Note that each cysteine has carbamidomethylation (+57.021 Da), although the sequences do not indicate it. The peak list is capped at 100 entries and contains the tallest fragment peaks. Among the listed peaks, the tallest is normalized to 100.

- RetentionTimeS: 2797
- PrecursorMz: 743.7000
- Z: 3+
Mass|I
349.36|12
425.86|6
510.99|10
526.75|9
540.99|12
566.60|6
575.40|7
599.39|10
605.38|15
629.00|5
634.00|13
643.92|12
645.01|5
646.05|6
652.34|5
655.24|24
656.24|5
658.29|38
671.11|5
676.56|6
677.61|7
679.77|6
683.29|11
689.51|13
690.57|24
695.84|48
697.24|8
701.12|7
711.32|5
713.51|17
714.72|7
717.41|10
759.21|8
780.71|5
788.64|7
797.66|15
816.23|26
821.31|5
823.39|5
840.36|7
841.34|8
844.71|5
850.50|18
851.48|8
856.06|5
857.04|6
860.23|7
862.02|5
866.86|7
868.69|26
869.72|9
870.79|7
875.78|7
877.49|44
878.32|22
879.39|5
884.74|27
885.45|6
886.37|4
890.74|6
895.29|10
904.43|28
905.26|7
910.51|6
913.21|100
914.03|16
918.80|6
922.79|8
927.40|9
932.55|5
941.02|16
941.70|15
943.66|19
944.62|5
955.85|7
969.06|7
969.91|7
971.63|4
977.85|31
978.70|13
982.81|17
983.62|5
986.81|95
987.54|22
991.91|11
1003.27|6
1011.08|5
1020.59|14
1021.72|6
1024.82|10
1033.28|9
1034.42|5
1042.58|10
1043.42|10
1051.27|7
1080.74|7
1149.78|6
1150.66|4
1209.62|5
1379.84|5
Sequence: none found
Observed mass: 2228.078 Da

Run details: Species in the dataset: Mus musculus and Rattus norvegicus. Sample conditions: material: brain membrane fraction; genotype: HA-CBLN1 knock-in; treatment: affinity purification with anti-HA-CBLN1; method: Orbitrap Elite, CID top10. Proteins were cut into peptides with trypsin. MS2 resolution: low (0.5 m/z tolerance).